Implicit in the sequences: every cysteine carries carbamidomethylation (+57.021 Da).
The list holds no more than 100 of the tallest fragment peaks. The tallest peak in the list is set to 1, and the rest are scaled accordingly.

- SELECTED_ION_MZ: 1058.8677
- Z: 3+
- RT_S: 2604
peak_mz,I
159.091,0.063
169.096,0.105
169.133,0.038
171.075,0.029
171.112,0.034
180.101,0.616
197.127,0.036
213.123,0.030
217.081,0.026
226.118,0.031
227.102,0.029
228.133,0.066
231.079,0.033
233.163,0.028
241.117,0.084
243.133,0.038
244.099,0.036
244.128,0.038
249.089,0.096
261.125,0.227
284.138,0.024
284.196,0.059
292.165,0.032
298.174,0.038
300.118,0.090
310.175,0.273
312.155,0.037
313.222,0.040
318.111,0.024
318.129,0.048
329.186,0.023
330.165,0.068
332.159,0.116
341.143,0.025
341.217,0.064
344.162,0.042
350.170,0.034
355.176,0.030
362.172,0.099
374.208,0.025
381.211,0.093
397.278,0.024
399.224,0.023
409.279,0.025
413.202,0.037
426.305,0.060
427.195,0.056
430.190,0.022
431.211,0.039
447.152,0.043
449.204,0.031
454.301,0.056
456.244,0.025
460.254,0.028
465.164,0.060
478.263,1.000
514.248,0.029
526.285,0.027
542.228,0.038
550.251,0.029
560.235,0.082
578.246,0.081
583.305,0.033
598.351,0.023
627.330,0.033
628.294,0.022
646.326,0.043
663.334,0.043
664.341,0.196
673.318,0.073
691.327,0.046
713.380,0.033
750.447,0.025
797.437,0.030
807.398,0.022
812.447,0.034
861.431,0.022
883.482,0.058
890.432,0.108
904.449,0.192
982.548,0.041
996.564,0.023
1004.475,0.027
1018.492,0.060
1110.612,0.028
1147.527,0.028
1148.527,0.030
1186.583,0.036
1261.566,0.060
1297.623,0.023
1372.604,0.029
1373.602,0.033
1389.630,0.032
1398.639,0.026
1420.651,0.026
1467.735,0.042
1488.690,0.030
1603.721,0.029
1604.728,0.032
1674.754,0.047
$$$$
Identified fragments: {"y4": 478.263, "y2": 310.175, "b2": 261.125, "y5": 664.341, "y7": 904.449, "internal PAY": 332.159, "internal PA": 169.096, "b3": 362.172, "internal M(+15.99)T": 249.089, "y3": 381.211, "internal TSE-H2O": 300.118, "internal PE(+14.02)": 241.117, "b5-H2O": 560.235, "b5": 578.246, "b6-H2O": 673.318, "internal SEL": 330.165, "internal VQ": 228.133, "internal LGLG": 341.217, "immonium W": 159.091, "y10": 1261.566, "internal M(+15.99)TSE": 465.164, "y8": 1018.492, "internal LLG": 284.196, "internal PE(+14.02)W": 427.195, "internal TSE": 318.129, "y14": 1674.754, "b6": 691.327, "a6": 663.334, "b3-H2O": 344.162, "internal TSEL": 431.211, "b3-CH4SO": 298.174, "internal DK": 244.128, "internal EL": 243.133, "internal SEL-H2O": 312.155, "b2-CH4SO": 197.127, "internal LG": 171.112, "y11-NH3+i": 1373.602, "internal M(+15.99)T-H2O": 231.079, "b6-CH4SO": 627.330, "y2-H2O": 292.165, "y13+i": 1604.728, "y11": 1389.630, "b4": 449.204, "y9+i": 1148.527, "internal WPA": 355.176, "y12": 1488.690, "internal PE(+14.02)-CO": 213.123, "b8-CH4SO": 797.437, "a5": 550.251, "b5-CH4SO": 514.248, "y13": 1603.721, "y11-NH3": 1372.604, "y9": 1147.527, "y4-H2O": 460.254, "internal SE": 217.081, "internal ENP": 341.143, "internal LLGL": 397.278, "internal WP": 284.138, "internal GLLD": 399.224, "internal DKAD": 430.190, "b8": 861.431, "y6": 807.398}
Shortlist:
1) IM(+15.99)TSELLGLGLLDKADVQNENPE(+14.02)WPAYK 90%
Modified residues: oxidation on M2 and methylation on E23 | Explained intensity: 71% | Cleavages seen: 19 of 27 | Observed mass: 3173.581 Da

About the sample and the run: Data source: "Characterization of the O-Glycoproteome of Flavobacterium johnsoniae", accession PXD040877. The sample under study is from Flavobacterium johnsoniae UW101. Sample details: strain: UW101; material: soluble fraction; extract: SDS-PAGE gel bands, trypsin digest. Digestion of the proteins employed trypsin. The instrument was Orbitrap Fusion Lumos.